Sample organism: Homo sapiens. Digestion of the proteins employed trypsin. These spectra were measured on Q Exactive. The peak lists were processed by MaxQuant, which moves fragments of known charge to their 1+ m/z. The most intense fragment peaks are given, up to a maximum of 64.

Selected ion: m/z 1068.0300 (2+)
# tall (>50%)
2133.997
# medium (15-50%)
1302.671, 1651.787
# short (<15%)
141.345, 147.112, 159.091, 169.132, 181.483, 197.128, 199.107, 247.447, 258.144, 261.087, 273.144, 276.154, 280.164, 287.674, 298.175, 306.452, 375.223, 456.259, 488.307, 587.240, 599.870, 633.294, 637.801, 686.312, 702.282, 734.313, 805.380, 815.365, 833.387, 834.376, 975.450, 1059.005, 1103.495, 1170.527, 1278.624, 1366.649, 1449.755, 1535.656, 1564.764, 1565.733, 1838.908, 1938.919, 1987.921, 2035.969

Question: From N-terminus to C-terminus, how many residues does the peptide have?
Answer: It contains 18 residues.

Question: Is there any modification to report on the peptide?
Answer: No, nothing to report.

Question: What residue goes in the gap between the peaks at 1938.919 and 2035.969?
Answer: Measured gap 97.050 versus residue mass 97.053: a match to proline (P).

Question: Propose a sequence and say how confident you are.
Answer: VPTWSDFPSWAMELLVEK (very strong)

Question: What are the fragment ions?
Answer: y1 147.112, W immonium 159.091, a2 169.132, b2 197.128, internal PT 199.107, y2-H2O 258.144, internal ME 261.087, y2 276.154, b3-H2O 280.164, b3 298.175, y3 375.223, y4 488.307, internal PTWSD 587.240, b6 686.312, internal PTWSDF 734.313, a7 805.380, b7-H2O 815.365, b7 833.387, y11 1302.671, y13 1564.764, y14 1651.787, y16 1938.919, y17 2035.969

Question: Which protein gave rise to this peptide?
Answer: Zinc finger RNA-binding protein (ZFR, Q96KR1), residues 936 to 953.

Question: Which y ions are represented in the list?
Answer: y1, y2, y3, y4, y11, y13, y14, y16 and y17.

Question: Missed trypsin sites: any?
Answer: None.

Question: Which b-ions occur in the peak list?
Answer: b2, b3, b6 and b7.